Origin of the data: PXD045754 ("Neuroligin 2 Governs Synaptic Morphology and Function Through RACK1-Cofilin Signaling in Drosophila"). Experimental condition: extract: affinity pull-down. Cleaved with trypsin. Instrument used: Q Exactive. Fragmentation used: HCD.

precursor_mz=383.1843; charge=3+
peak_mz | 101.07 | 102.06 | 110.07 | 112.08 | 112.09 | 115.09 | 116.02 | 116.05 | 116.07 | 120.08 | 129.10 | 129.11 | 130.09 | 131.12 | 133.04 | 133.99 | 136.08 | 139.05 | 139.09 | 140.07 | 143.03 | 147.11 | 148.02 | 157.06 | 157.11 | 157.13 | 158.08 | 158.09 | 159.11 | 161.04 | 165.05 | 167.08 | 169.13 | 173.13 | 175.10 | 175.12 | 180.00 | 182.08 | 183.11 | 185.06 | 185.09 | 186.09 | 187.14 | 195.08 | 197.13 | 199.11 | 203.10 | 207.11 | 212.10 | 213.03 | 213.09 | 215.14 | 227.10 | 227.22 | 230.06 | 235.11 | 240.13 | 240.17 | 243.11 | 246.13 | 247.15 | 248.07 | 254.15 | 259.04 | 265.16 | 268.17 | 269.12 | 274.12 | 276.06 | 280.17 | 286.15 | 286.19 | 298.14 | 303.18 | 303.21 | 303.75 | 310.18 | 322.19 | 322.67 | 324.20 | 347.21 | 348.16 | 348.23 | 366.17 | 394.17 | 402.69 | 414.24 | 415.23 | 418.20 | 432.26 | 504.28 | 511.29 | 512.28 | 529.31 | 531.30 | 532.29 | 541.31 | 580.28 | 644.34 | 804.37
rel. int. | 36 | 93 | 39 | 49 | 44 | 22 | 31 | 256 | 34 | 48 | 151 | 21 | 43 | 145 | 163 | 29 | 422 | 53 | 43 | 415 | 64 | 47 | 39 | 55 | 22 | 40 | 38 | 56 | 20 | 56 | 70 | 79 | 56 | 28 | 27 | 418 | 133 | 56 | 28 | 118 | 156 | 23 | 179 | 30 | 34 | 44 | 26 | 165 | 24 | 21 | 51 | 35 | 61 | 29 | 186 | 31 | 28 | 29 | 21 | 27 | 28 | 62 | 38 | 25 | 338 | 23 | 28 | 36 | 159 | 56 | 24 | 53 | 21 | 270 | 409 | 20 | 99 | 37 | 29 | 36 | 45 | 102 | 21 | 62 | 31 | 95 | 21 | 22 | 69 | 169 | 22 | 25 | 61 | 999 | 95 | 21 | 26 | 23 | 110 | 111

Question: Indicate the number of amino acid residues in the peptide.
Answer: Residue count: 9.

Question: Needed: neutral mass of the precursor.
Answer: (m/z − 1.00728) × 3 = 1146.531 Da.

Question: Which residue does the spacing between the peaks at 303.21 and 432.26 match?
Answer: The interval measures 129.05 and matches glutamate (E), residue mass 129.04.

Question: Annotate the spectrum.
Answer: 175.12 (y(1)); 303.21 (y(2)); 432.26 (y(3)); 529.31 (y(4)); 265.16 (y(4)^2); 644.34 (y(5)); 322.67 (y(5)^2); 804.37 (y(6)); 402.69 (y(6)^2); 157.11 (y(1)-H2O); 158.09 (y(1)-NH3); 286.19 (y(2)-NH3); 414.24 (y(3)-H2O); 415.23 (y(3)-NH3); 511.29 (y(4)-H2O); 512.28 (y(4)-NH3); 394.17 (y(6)-NH3^2); 213.09 (b(2)-H2O); 102.06 (a(1)); 203.10 (a(2)); 112.09 (R-NH3 immonium); 129.11 (R immonium); 133.04 (C(cam) immonium)

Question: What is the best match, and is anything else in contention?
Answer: ETLC(cam)DPEKR
How sure: firm

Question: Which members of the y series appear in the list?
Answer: y1, y2, y3, y4, y5 and y6.